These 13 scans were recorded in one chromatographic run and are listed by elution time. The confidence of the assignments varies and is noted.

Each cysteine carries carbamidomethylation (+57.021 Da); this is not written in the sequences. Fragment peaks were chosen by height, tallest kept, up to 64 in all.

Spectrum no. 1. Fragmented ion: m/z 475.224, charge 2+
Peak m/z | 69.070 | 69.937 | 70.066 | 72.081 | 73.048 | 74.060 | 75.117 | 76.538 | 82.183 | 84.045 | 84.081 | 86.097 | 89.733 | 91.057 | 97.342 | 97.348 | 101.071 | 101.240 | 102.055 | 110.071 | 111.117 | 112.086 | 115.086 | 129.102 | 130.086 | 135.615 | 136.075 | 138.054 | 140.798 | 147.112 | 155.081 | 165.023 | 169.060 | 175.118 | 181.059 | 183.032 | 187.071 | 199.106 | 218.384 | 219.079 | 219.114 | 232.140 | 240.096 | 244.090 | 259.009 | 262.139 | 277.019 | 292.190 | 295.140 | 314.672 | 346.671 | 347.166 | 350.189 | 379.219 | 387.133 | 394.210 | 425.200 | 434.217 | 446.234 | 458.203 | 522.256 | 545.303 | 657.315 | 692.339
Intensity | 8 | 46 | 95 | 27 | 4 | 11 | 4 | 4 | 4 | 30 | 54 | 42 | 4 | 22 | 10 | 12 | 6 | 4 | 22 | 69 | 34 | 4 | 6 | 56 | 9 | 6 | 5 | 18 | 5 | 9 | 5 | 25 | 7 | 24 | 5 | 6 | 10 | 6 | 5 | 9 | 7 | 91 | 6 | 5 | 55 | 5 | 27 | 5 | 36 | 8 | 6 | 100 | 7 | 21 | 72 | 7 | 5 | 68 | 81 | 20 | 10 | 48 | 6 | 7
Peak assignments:
347.166: y3
232.140: y2
446.234: y4
86.097: imm(L/I)
72.081: imm(V)
175.118: y1
244.090: b3
112.086: imm(R-NH3)
Top hit: DGAM(ox)IVDGR (prob. 0.75); or other (prob. 0.25)

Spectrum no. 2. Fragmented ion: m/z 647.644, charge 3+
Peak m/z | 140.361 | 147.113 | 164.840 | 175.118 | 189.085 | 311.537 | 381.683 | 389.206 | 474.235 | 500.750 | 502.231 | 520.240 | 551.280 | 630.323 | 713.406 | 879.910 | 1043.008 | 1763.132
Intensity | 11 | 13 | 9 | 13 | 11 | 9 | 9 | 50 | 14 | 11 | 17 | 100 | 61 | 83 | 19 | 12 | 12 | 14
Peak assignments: no assignments
Top hit: none found

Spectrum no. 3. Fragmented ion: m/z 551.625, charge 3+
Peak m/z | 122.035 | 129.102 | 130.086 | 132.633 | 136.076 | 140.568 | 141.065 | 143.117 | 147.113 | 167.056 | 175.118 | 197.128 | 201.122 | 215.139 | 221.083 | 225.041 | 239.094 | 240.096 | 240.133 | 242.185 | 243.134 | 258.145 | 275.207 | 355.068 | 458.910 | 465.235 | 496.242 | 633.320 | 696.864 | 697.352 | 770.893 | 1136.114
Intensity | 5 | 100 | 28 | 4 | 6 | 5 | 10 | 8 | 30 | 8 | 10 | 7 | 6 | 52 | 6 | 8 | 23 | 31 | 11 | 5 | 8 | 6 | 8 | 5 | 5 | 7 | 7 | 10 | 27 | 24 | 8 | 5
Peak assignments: no assignments
Top hit: no peptide assigned

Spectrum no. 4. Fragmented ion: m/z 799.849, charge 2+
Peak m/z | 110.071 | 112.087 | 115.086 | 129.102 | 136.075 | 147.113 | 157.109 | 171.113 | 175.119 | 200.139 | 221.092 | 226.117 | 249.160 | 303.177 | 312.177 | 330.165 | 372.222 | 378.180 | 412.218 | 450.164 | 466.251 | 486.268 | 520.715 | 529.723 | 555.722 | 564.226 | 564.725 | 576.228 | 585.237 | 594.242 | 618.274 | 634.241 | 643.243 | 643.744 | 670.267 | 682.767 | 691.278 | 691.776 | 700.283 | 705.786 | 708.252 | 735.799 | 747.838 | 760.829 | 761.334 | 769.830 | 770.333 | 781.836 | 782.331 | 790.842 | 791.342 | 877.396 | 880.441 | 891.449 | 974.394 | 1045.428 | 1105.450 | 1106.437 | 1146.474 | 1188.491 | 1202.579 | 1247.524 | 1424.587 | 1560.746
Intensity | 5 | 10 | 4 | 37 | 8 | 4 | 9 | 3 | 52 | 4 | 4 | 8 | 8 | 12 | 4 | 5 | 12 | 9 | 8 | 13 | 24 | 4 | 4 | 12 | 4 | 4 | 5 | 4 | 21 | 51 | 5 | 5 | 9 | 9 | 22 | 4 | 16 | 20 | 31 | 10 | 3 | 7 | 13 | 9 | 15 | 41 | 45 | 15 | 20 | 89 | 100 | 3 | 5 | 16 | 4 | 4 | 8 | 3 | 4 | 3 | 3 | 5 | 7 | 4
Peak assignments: no assignments
Top hit: no peptide assigned

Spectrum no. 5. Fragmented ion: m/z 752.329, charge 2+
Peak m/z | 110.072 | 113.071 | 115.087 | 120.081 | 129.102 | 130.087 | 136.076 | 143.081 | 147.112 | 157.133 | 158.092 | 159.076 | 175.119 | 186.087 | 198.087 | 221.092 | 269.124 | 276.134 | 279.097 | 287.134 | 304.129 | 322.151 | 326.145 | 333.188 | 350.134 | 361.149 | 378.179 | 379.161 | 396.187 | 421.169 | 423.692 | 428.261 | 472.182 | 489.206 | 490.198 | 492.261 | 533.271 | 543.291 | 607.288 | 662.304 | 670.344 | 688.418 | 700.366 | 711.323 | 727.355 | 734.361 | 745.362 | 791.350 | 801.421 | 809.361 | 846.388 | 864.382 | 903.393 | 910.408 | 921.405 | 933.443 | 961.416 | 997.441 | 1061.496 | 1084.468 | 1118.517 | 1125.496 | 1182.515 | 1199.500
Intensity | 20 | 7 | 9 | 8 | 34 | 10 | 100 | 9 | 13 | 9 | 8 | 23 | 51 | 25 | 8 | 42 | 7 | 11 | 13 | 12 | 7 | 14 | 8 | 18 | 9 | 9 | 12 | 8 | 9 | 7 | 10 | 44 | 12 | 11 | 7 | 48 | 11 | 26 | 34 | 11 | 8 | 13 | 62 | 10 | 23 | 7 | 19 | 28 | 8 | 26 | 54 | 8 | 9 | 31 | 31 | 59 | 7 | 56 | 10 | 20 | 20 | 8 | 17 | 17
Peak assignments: no assignments
Top hit: unassigned

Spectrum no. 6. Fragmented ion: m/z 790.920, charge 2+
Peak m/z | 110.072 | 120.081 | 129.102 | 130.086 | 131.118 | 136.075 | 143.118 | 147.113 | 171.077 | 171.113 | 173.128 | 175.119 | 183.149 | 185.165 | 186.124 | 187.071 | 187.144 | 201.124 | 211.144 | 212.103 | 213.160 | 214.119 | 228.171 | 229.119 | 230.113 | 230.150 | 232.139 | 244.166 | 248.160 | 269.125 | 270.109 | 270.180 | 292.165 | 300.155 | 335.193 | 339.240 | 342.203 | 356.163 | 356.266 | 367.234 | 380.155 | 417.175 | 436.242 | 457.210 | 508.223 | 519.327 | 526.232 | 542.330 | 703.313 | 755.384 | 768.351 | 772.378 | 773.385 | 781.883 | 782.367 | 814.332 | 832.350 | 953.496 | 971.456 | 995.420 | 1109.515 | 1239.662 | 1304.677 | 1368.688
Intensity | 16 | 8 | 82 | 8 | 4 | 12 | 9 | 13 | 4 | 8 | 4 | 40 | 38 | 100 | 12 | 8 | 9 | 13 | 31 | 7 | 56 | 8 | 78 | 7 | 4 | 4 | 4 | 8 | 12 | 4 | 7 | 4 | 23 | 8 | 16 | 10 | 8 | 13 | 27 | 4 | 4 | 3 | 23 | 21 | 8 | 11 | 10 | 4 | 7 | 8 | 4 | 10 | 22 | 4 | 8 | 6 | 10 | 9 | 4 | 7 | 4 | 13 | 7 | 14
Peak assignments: no assignments
Top hit: no confident match

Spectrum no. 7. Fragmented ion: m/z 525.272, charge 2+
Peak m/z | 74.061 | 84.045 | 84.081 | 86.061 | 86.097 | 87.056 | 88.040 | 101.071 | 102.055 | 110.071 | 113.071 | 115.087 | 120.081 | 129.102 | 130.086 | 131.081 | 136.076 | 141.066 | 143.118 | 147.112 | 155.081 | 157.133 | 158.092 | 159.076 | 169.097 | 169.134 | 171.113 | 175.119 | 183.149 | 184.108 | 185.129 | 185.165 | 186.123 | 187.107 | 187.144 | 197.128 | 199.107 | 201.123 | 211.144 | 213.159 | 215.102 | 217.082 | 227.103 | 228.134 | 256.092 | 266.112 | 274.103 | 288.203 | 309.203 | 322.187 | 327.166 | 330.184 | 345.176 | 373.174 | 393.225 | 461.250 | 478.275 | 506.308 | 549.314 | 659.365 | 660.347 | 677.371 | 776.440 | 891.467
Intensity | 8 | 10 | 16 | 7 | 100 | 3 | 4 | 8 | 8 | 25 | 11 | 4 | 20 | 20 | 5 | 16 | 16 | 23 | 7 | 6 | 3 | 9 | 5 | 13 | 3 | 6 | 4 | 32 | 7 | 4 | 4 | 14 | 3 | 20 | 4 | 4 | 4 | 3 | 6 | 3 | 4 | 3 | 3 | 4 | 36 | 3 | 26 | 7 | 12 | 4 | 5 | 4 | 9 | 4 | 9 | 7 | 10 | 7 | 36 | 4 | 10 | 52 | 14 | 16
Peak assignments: no assignments
Top hit: unknown

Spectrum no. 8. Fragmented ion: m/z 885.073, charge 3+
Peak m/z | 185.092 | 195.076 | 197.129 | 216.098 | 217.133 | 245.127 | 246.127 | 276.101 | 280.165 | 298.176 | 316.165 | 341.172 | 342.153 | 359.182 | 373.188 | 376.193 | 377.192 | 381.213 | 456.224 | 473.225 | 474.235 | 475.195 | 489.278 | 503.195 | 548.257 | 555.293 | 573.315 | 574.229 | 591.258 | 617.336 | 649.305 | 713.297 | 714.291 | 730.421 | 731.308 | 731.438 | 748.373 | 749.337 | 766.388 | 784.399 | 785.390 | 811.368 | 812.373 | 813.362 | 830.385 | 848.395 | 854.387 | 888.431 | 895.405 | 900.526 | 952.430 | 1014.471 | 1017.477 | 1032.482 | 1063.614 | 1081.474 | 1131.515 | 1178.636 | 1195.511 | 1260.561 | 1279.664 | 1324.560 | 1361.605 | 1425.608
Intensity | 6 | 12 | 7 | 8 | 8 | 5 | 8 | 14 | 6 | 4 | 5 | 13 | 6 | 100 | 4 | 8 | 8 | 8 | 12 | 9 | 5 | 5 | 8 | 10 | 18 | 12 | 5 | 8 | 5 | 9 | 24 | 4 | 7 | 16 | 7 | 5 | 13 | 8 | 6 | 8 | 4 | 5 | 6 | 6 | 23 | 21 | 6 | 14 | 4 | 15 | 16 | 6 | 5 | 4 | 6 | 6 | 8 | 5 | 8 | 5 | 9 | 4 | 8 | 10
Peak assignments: no assignments
Top hit: no confident match

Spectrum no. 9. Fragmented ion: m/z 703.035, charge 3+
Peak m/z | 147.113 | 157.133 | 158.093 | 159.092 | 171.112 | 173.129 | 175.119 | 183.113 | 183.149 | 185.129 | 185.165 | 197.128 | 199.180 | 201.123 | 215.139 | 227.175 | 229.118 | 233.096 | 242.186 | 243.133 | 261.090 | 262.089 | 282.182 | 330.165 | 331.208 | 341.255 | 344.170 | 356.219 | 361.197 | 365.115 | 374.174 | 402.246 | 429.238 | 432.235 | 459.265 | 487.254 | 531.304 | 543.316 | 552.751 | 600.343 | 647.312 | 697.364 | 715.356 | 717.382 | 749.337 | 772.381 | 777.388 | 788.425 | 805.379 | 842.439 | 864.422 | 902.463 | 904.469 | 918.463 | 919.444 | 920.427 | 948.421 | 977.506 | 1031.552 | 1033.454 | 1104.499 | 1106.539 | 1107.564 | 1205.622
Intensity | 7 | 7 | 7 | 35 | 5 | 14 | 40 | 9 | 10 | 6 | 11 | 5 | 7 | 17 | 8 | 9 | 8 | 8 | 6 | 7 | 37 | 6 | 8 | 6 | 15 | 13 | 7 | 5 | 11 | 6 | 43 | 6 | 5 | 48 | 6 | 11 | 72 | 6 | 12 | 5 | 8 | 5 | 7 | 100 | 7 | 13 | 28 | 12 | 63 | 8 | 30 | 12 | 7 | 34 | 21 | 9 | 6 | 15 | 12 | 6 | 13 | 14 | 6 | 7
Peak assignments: no assignments
Top hit: no peptide assigned
Seems to contain ions of: MELLITGGSGDVGR (2+, m/z 702.86): y1 175.119, b2 261.090, y3 331.208, b3 374.174, b5 600.343, y7 647.312, y9 805.379, b9 902.463, y10 918.463, y11 1031.552

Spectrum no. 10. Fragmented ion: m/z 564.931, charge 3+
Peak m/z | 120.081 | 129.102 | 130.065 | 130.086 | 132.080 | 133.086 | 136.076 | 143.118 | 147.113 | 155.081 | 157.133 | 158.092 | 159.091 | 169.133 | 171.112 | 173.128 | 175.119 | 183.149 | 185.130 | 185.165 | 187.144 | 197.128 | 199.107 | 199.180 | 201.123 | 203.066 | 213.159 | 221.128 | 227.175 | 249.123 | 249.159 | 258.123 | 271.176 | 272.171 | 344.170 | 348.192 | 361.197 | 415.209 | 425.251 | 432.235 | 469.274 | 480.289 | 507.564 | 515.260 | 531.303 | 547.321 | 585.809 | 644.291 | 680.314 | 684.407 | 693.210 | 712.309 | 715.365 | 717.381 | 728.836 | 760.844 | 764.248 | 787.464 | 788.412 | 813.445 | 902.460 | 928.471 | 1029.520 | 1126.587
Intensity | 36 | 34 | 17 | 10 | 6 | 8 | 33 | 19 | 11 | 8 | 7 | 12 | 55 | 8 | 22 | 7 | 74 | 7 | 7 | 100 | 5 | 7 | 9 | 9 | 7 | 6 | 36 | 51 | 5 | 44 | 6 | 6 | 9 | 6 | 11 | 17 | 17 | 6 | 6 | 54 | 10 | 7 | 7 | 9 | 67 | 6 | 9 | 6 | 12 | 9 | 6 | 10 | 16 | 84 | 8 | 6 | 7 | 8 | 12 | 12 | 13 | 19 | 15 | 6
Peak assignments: no assignments
Top hit: unknown

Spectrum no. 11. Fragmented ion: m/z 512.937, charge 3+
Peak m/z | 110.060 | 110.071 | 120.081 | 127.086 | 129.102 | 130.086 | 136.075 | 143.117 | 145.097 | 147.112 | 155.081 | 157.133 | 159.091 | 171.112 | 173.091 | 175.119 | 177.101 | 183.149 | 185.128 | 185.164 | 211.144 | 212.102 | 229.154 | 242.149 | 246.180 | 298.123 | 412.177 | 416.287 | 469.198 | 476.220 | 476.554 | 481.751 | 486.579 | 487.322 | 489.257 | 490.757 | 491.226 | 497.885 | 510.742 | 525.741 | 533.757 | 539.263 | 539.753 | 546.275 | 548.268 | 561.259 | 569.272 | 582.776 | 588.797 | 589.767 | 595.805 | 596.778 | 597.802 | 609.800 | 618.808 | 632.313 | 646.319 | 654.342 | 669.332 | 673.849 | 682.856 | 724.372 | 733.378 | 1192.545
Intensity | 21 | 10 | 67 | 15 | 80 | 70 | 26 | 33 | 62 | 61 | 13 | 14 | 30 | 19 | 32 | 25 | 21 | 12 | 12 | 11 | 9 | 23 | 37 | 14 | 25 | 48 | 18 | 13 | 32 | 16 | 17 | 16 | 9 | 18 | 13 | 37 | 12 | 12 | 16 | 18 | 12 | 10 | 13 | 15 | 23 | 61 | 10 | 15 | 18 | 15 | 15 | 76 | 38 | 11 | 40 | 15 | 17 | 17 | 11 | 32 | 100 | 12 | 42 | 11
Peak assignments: no assignments
Top hit: unidentified

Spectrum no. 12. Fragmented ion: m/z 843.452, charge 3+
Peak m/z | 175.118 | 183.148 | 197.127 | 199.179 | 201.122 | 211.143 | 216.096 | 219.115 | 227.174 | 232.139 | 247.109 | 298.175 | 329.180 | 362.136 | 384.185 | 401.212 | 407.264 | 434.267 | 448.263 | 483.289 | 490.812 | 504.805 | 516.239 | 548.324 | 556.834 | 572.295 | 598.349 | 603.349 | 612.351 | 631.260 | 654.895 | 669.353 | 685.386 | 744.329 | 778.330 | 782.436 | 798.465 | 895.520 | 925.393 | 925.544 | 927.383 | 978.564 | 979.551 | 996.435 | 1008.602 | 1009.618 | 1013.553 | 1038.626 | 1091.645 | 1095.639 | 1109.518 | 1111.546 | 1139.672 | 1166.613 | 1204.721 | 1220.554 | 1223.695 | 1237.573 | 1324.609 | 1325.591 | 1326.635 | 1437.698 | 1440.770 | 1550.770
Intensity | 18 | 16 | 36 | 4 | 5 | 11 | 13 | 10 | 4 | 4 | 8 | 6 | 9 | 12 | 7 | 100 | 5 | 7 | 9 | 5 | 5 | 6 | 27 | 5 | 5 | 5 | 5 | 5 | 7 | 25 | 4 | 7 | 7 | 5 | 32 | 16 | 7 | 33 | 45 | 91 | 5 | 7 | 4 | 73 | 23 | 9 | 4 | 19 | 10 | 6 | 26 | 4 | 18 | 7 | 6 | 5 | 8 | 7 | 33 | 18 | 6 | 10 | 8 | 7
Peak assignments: no assignments
Top hit: unidentified

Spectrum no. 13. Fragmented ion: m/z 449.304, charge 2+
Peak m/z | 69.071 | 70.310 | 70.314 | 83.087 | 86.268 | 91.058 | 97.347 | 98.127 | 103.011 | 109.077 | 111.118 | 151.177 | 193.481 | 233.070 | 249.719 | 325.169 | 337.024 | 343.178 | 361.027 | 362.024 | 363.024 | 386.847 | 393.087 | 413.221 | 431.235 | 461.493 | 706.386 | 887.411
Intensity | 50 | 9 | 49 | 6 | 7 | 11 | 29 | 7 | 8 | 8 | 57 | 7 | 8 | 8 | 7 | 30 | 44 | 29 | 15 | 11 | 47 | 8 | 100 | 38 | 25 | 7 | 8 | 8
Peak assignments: no assignments
Top hit: no confident match

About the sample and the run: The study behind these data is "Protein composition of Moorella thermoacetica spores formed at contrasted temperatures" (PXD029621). Species of origin: Moorella thermoacetica ATCC 39073. The study asks how sporulation temperature affects the structure and protein composition of Moorella thermoacetica spores. Spores were produced at the optimal (55 °C) or low-limit (45 °C) temperature, and total spore protein extracts were compared by label-free shotgun proteomics on three biological replicates per temperature. The sample: strain: ATCC 39073; material: spores; treatment: sporulation at 55 °C; medium: meat liver agar; extract: total spore protein extract. Digestion: trypsin. Instrument = Exactive Plus; fragmentation = HCD.